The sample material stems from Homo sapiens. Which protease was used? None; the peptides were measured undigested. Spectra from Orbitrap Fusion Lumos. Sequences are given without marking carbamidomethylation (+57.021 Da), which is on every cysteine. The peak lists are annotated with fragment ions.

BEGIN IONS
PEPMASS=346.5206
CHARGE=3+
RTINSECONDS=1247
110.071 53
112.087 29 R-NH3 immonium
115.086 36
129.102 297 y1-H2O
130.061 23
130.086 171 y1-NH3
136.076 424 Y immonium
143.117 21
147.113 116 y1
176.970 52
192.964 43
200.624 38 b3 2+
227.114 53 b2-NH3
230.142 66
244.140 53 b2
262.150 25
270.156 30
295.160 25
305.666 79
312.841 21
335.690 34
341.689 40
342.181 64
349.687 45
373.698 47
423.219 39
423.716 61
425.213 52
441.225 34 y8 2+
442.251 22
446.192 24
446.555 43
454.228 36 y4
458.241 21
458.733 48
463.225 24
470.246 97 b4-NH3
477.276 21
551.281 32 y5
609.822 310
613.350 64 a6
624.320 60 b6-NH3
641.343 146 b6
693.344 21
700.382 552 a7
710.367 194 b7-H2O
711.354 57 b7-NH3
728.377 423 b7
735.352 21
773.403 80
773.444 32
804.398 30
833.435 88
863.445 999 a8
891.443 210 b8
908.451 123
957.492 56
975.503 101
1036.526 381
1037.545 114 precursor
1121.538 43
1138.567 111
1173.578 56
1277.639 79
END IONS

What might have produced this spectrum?
RSRSPGSYK
Probability correct: 0.99
Competing matches: none

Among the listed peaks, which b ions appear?
b2, b3, b6, b7 and b8.